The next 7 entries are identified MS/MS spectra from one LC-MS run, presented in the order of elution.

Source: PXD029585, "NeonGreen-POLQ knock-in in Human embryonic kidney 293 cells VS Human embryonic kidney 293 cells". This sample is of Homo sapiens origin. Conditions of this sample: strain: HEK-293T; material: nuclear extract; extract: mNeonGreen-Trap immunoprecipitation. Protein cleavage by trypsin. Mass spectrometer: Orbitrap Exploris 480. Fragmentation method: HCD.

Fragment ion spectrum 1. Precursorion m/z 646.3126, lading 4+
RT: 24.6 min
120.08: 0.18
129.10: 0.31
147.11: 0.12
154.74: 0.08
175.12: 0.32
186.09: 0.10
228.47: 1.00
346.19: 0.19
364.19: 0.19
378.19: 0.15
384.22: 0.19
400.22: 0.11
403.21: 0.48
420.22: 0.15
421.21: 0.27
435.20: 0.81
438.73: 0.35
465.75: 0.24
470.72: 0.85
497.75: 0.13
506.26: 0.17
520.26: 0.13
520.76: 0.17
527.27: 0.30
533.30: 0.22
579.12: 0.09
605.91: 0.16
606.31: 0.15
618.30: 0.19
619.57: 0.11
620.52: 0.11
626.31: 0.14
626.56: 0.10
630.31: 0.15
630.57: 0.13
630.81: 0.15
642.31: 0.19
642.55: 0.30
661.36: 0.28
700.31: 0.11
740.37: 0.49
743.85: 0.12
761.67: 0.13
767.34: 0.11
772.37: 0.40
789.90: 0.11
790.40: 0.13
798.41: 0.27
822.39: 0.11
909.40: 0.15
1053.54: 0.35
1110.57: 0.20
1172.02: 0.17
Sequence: RNISM(+15.99)HNAVGGAM(+15.99)TGPGTHQLSSAR [high, 99%]
Mass error: -1.0 ppm
Explained intensity: 47%
Cleavages seen: 14 of 24
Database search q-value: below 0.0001
Precursor neutral mass: 2581.221 Da
Annotation: 175.12 y1, 186.09 internal GGA, 378.19 b6++, 420.22 y4, 435.20 b7++, 470.72 b8++, 520.26 b9++, 520.76 b9++ 13C, 527.27 y10++, 533.30 y5, 606.31 y12++, 618.30 b5, 630.31 precursor-CH4SO++++, 661.36 y6, 740.37 y16-CH4SO++, 743.85 y15++, 772.37 y16++, 798.41 y7, 1053.54 y10, 1110.57 y11

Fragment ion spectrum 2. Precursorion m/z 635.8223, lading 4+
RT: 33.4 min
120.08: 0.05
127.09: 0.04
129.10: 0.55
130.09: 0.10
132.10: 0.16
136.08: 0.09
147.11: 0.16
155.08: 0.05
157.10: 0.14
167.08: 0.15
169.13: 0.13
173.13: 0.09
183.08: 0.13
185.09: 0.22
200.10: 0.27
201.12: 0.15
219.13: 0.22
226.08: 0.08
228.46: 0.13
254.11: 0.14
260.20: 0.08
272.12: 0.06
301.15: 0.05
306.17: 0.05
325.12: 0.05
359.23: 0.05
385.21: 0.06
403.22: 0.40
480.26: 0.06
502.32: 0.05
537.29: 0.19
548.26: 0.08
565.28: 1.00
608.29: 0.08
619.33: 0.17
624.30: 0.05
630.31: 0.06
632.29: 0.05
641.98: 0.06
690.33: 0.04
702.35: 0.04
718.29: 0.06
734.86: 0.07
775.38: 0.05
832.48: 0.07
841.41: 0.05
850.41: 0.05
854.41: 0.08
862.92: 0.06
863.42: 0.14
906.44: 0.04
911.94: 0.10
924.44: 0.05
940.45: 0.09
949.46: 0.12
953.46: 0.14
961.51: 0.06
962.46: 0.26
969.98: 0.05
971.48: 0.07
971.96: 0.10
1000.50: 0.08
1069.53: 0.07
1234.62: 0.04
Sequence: AQTQSPHLHPHPHPSTSTPVPSSI [fairly high, 90%]
Mass error: +1.3 ppm
Explained intensity: 30%
Cleavages seen: 9 of 23
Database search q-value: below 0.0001
Precursor neutral mass: 2539.260 Da
Annotation: 132.10 y1, 183.08 b2-NH3, 200.10 b2, 201.12 y2-H2O, 219.13 y2, 254.11 internal PSS-H2O, 272.12 internal PSS, 301.15 b3, 306.17 y3, 385.21 y4-H2O, 403.22 y4, 734.86 b13++, 911.94 b17-H2O++, 962.46 b18-H2O++, 971.48 b18++, 1000.50 b9, 1069.53 b20++

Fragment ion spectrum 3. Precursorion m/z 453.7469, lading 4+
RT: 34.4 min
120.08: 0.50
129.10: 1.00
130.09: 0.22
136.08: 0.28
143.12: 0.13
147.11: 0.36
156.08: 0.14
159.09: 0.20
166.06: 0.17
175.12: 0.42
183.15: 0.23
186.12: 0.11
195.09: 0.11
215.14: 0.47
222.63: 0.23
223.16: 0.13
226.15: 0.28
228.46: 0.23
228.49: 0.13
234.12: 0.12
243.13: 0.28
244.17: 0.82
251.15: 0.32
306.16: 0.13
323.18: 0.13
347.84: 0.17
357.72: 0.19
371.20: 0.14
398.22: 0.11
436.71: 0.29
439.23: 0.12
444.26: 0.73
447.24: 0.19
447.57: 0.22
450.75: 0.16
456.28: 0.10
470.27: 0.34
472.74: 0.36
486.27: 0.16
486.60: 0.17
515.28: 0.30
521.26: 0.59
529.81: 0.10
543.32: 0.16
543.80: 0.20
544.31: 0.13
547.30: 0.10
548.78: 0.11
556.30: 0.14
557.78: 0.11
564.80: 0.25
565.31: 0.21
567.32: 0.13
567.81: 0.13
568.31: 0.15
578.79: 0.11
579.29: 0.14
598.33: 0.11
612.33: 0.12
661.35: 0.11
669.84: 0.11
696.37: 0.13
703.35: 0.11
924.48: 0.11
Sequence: SPHVVFHGSAHLVPTAR [fairly high, 90%]
Mass error: -0.3 ppm
Explained intensity: 19%
Cleavages seen: 5 of 16
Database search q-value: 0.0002
Precursor neutral mass: 1810.958 Da
Annotation: 120.08 imm. F, 175.12 y1, 222.63 y4++, 444.26 y4, 543.32 y5, 564.80 y11-NH3++, 578.79 b11++, 579.29 b11++ 13C, 696.37 y13++

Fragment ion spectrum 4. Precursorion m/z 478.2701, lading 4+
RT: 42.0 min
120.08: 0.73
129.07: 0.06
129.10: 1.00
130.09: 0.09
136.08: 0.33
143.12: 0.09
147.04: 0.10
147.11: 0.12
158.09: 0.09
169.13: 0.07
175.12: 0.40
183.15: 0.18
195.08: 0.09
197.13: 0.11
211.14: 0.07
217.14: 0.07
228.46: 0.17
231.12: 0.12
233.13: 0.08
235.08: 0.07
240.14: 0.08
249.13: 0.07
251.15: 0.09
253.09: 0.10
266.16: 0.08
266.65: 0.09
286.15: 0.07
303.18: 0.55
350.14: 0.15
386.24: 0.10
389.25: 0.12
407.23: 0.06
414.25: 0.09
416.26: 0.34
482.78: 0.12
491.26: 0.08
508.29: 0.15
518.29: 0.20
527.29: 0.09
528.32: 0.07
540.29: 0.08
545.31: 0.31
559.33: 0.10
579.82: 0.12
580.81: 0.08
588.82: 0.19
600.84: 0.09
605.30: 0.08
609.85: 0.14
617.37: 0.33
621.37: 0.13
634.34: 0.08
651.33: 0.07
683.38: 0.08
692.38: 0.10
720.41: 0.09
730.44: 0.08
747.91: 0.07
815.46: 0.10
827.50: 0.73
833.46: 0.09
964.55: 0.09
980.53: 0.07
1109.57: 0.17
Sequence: (+42.01)-SKKPPNRPGITFEIGAR [fairly high, 90%]
Mass error: -1.1 ppm
Explained intensity: 33%
Cleavages seen: 7 of 16
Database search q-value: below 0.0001
Precursor neutral mass: 1909.051 Da
Annotation: 120.08 imm. F, 158.09 y1-NH3, 175.12 y1, 240.14 b2-H2O, 286.15 y3-NH3, 303.18 y3, 386.24 b3, 416.26 y4, 527.29 y5-H2O, 545.31 y5, 559.33 b10++, 600.84 b11-H2O++, 609.85 b11++, 683.38 b12++, 692.38 y6, 747.91 b13++, 833.46 b7-NH3
Probably mixed in: KHLEINPDHPIVETLR [z=4] - 266.16 b2, 389.25 y3, 508.29 b4, 518.29 y4, 621.37 b5, 730.44 y6, 827.50 y7, 964.55 y8

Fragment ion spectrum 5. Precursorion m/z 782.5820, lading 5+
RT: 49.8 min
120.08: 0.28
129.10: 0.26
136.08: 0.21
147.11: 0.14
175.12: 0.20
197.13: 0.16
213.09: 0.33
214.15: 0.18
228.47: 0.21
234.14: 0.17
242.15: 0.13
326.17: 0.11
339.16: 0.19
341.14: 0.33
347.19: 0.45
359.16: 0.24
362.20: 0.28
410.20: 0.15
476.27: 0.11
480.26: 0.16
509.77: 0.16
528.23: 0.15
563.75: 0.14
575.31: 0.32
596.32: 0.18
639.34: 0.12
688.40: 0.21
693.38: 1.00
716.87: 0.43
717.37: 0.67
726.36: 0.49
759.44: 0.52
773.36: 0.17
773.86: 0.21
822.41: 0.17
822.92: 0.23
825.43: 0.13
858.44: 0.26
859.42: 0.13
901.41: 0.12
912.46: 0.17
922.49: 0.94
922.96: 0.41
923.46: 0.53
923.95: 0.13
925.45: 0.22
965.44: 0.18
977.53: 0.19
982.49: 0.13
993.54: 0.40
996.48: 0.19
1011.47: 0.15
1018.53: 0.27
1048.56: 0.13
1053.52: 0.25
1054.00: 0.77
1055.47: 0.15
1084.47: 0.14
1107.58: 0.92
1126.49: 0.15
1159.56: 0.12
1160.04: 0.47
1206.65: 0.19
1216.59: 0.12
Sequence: QLNAIESTKIESHETANLQDDRNSQSSSVSYLESK [fairly high, 90%]
Mass error: +1.7 ppm
Explained intensity: 21%
Cleavages seen: 10 of 34
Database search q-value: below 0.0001
Precursor neutral mass: 3907.874 Da
Annotation: 129.10 y1-H2O, 136.08 imm. Y, 147.11 y1, 214.15 a2, 234.14 y2, 242.15 b2, 339.16 b3-NH3, 410.20 b4-NH3, 476.27 y4, 639.34 y5, 717.37 b13-H2O++, 726.36 y6, 825.43 y7, 901.41 y16++, 912.46 y8, 925.45 b17-NH3++, 965.44 y17++
Probably mixed in: VDGSVNAYAINVSQK [z=2] - 359.16 b4, 362.20 y3, 575.31 y5, 688.40 y6, 759.44 y7, 922.49 y8, 993.54 y9, 1107.58 y10, 1206.65 y11

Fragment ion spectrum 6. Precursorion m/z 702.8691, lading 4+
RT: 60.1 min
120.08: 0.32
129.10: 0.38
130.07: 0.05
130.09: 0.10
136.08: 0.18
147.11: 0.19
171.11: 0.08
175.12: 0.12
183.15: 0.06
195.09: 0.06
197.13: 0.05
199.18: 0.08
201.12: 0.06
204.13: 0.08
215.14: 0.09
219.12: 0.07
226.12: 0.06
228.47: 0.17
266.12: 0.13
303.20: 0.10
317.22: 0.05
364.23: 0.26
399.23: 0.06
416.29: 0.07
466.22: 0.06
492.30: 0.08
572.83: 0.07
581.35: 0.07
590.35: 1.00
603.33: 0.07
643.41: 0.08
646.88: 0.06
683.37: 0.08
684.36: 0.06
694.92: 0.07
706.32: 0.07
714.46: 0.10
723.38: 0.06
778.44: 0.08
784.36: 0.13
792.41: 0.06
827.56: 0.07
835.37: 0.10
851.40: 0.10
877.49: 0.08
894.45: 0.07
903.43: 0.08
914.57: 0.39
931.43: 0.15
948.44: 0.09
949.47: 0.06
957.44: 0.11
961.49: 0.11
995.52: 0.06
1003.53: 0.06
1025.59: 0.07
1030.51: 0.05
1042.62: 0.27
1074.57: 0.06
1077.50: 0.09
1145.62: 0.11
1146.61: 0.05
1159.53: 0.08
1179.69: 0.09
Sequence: TPVKEQPQLTSTCHIAISNSENLLGK [fairly high, 90%]
Mass error: -0.5 ppm
Explained intensity: 17%
Cleavages seen: 8 of 25
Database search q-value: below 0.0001
Precursor neutral mass: 2807.447 Da
Annotation: 129.10 y1-H2O, 130.09 y1-NH3, 147.11 y1, 171.11 a2, 204.13 y2, 317.22 y3, 683.37 b6, 894.45 y17++, 961.49 y9, 1074.57 y10, 1145.62 y11

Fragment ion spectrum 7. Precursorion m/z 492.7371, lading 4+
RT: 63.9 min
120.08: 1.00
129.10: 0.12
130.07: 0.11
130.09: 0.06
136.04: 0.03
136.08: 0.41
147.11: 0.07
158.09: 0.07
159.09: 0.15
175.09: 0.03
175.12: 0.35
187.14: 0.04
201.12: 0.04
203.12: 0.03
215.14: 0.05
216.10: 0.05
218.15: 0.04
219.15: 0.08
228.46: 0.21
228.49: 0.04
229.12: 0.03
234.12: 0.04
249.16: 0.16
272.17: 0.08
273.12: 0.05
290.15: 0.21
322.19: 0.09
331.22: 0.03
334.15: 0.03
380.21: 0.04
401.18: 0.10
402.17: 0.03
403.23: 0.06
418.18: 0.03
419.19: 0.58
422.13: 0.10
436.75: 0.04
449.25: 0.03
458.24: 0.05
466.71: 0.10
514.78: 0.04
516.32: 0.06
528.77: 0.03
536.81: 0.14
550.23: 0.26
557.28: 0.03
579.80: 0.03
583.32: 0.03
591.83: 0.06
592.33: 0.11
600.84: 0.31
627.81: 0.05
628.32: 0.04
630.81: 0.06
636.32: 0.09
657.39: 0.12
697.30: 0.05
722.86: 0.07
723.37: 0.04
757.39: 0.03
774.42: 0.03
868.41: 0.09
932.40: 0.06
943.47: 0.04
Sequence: IDDRKEWLTNFMEDR [high, 99%]
Mass error: -0.7 ppm
Explained intensity: 49%
Cleavages seen: 9 of 14
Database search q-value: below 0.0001
Precursor neutral mass: 1966.919 Da
Annotation: 120.08 imm. F, 158.09 y1-NH3, 159.09 imm. W, 175.12 y1, 187.14 internal LT-CO, 201.12 a2, 215.14 internal LT, 216.10 internal TN, 229.12 b2, 273.12 y2-NH3, 290.15 y2, 401.18 y3-H2O, 402.17 y3-NH3, 419.19 y3, 528.77 b8++, 550.23 y4, 627.81 b10-NH3++, 636.32 b10++, 697.30 y5, 757.39 b6, 943.47 b7